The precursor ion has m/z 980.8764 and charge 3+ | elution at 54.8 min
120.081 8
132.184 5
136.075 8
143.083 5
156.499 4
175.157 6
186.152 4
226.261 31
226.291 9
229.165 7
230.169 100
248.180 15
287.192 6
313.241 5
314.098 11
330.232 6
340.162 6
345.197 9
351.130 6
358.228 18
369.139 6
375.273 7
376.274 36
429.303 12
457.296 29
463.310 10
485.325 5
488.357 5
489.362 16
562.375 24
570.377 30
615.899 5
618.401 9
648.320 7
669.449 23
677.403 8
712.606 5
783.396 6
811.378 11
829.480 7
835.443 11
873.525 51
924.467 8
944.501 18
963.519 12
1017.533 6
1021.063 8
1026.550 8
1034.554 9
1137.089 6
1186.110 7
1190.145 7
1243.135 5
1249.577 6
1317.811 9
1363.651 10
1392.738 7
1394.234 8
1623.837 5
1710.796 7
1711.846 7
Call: (+229.16)-GAVLVC(+57.02)DMSSNFLSK(+229.16)PVDVSK(+229.16)
Confidence: secure
Precursor mass error: +0.2 ppm
Intensity explained: 58%
Bond coverage: 15 of 20
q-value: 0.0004
Protein's organism: Homo sapiens
Neutral mass: 2939.607 Da
Stretches of unproven order: M8-N11, F12-L13, P16-V17
Fragment matches: 230.169 -> tag ion, 873.525 -> y6, 376.274 -> y1, 570.377 -> b4, 457.296 -> b3, 562.375 -> y3, 669.449 -> b5, 358.228 -> b2, 944.501 -> b7, 429.303 -> a3, 463.310 -> y2, 1363.651 -> b11, 1034.554 -> b15(2+), 1317.811 -> y8, 677.403 -> y4, 120.081 -> imm(F), 1190.145 -> b18(2+), 829.480 -> b6, 1186.110 -> y17(2+), 330.232 -> a2, 287.192 -> b1, 615.899 -> y7(2+)

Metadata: Sample: Homo sapiens. Sample conditions: strain: SaOS-2; material: osteosarcoma cells; tmt mix: MST4 overexpression and empty vector control, three replicates each. The digest was prepared with trypsin. The peptide ions were fragmented by HCD; the mass spectrometer was Orbitrap Fusion.